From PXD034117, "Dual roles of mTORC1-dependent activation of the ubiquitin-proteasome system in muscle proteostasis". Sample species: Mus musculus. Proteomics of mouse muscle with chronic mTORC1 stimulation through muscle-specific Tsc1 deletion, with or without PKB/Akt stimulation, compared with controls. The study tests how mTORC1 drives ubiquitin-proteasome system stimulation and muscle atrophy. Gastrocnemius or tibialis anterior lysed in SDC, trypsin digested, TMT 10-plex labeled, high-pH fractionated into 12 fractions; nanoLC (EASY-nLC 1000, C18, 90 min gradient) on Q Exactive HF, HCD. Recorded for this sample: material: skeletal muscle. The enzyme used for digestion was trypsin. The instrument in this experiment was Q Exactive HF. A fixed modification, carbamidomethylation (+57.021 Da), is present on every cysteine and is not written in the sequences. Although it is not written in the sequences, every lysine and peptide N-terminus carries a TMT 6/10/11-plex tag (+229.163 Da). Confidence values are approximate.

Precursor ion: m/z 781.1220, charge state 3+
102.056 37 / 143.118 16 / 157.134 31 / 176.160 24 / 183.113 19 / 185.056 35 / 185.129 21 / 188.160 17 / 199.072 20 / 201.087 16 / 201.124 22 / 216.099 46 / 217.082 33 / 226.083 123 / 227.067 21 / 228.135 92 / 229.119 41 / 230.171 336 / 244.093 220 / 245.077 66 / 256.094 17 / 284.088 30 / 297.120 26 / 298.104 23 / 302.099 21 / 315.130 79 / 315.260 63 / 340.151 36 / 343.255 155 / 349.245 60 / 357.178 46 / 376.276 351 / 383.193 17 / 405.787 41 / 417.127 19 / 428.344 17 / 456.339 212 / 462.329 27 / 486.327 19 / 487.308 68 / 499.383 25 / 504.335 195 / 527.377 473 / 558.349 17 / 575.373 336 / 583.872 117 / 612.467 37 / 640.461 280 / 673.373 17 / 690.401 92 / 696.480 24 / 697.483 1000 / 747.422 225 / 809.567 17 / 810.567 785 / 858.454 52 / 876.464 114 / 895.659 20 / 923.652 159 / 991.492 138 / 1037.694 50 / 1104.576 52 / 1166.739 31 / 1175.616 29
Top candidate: ILAIGLINEALDEGDAQK
Confidence: 99%
Molecular formula: C98[13C]8H179N23[15N]2O33; Calculated monoisotopic mass: 2340.3306 Da; Precursor mass error: +5.8 ppm; Explained intensity: 93%; Bonds covered: 17 of 17; Measured neutral mass: 2340.344 Da; Stretches of unproven order: none
Peak assignments:
- 102.056: immonium E
- 157.134: internal LA-CO
- 185.129: internal LA
- 201.087: internal EA
- 201.124: internal LD-CO
- 216.099: internal NE-CO
- 217.082: internal DE-CO
- 226.083: internal NE-H2O
- 227.067: internal DE-H2O
- 228.135: internal IN
- 229.119: internal LD
- 230.171: whole tag
- 244.093: internal NE
- 245.077: internal DE
- 284.088: internal DEG-H2O
- 297.120: internal NEA-H2O
- 302.099: internal DEG
- 315.130: internal NEA
- 315.260: a1
- 343.255: b1
- 357.178: internal INE
- 376.276: y1
- 417.127: internal DEGD
- 428.344: a2
- 456.339: b2
- 486.327: y2-H2O
- 487.308: y2-NH3
- 499.383: a3
- 504.335: y2
- 527.377: b3
- 558.349: y3-NH3
- 575.373: y3
- 612.467: a4
- 640.461: b4
- 673.373: y4-NH3
- 690.401: y4
- 697.483: b5
- 747.422: y5
- 810.567: b6
- 858.454: y6-H2O
- 876.464: y6
- 895.659: a7
- 923.652: b7
- 991.492: y7
- 1037.694: b8
- 1104.576: y8
- 1166.739: b9
- 1175.616: y9